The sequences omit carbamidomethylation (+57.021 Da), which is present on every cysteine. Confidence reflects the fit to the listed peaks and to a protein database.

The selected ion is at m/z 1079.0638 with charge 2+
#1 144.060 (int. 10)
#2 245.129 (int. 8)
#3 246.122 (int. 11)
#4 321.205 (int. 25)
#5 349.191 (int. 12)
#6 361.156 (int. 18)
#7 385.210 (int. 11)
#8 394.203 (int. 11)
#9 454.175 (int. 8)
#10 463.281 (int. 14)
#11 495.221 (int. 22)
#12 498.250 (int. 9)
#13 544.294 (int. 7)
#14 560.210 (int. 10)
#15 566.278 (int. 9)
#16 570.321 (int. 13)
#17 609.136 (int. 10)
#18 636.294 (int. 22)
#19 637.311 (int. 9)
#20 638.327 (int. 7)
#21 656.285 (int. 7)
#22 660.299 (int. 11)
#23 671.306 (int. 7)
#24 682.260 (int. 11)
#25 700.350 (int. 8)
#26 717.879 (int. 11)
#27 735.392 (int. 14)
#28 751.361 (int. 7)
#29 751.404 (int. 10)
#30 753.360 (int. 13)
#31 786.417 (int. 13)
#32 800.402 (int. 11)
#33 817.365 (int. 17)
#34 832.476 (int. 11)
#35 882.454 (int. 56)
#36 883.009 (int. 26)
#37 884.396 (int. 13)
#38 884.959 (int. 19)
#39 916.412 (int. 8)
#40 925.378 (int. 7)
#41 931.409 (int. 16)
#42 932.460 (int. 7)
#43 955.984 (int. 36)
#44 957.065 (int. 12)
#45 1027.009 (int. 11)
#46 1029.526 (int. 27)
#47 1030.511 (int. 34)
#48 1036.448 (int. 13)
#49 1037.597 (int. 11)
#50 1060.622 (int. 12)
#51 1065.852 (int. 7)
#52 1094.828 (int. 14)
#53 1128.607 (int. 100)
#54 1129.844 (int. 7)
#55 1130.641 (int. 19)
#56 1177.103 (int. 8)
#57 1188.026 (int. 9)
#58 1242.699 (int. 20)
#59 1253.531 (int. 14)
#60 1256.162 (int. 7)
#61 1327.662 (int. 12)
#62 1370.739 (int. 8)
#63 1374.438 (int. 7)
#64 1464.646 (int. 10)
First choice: FVFPFDYLPAEQLCLVAK
Assignment confidence: 90%
Modified residues: only the fixed ones | Theoretical neutral mass: 2156.1016 Da | Error: +5.3 ppm | Measured neutral mass: 2156.113 Da | Order not shown by the fragments: F1-V2, P4-F5, P9-K18
Annotated peaks:
y10 1128.607
y15²⁺ 882.454
y16²⁺ 955.984
b8 1029.526
b6 753.360
y13-H2O²⁺ 751.404
b7 916.412
b5 638.327

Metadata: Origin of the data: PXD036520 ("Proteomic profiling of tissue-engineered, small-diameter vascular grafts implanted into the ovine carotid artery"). Sample source (organism): Ovis aries. The peptides result from digestion with trypsin. MS instrument: timsTOF Pro.